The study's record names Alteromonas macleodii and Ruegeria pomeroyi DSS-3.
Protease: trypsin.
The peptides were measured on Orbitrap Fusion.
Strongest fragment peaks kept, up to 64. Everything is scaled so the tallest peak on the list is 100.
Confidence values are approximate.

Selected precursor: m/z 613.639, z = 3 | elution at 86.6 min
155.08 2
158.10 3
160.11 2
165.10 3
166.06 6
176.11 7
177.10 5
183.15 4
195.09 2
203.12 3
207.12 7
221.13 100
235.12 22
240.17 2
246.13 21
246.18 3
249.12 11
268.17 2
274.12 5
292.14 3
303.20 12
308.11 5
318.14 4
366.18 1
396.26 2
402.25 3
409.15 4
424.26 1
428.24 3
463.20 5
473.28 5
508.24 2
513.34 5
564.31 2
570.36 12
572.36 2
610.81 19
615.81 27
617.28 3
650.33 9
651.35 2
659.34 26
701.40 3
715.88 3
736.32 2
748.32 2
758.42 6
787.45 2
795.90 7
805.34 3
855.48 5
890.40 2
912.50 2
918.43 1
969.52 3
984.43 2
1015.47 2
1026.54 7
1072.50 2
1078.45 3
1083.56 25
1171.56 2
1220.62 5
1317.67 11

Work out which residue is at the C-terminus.
Lysine (K).

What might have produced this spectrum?
TFC[Carbamidomethyl]IPHGGGGPGMGPIGVK
Assignment confidence: 99%

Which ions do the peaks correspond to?
mz,ion
221.13,a_2
659.34,y_15^2+
1083.56,y_13
235.12,PH internal
246.13,C[Carbamidomethyl]I-CO internal
610.81,y_14^2+
303.20,y_3
570.36,y_6
1317.67,y_15
249.12,b_2
795.90,y_17^2+
1026.54,y_12
207.12,PH-CO internal
758.42,y_8
274.12,C[Carbamidomethyl]I internal
513.34,y_5
463.20,PHGGGG internal
855.48,y_9
1220.62,y_14
308.11,FC[Carbamidomethyl] internal
409.15,b_3
701.40,y_7
428.24,y_9^2+
715.88,y_16^2+
246.18,y_2
292.14,PHG internal
969.52,y_11
912.50,y_10
268.17,GPI internal
508.24,C[Carbamidomethyl]IPH internal
155.08,GP internal
195.09,HG internal
984.43,b_10

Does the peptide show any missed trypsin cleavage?
Missed cleavages: none.

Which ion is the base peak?
m/z 221.13 is labelled a_2, which refers to the first 2 residues (TF), charge 1+, minus CO.

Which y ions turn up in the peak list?
y2, y3, y5, y6, y7, y8, y9, y10, y11, y12, y13, y14, y15, y16 and y17.